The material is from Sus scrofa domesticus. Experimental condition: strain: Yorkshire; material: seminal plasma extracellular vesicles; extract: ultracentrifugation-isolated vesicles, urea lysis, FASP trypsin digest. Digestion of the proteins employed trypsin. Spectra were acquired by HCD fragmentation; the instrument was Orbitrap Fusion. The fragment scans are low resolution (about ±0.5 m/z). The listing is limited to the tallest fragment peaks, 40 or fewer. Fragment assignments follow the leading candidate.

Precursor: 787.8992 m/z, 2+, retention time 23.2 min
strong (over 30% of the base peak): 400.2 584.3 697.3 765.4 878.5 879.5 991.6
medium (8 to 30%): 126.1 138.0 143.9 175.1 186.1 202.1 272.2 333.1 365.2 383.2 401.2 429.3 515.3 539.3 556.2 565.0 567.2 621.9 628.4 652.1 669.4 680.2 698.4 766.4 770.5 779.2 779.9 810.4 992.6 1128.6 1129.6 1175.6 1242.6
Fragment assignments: [(175.1, "y1 +R"), (272.2, "y2 +P"), (400.2, "y3 +Q"), (515.3, "y4 +D"), (628.4, "y5 +I"), (765.4, "y6 +H"), (878.5, "y7 +I"), (991.6, "y8 +I"), (1128.6, "y9 +H"), (565.0, "y9++"), (1242.6, "y10 +N"), (621.9, "y10++"), (202.1, "b2 +NS"), (333.1, "b3 +M"), (584.3, "b5 +NH"), (697.3, "b6 +I"), (810.4, "b7 +I"), (1175.6, "b10 +HID"), (429.3, "b4-H2O"), (567.2, "b5-NH3"), (556.2, "a5"), (669.4, "a6"), (383.2, "y6++ or y3-NH3"), (779.2, "precursor-H2O++"), (401.2, "y3 13C"), (698.4, "b6 13C"), (766.4, "y6 13C"), (879.5, "y7 13C"), (992.6, "y8 13C"), (1129.6, "y9 13C")]
Proposed peptide: NSMNHIIHIDQPR
Match confidence: confident, 99%
Modified residues: none | Molecular formula: C66H107N23O20S | Precursor error: +3.5 ppm | Explained intensity: 86% | Cleavages seen: 11 of 12 | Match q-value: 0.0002 | Observed mass: 1573.784 Da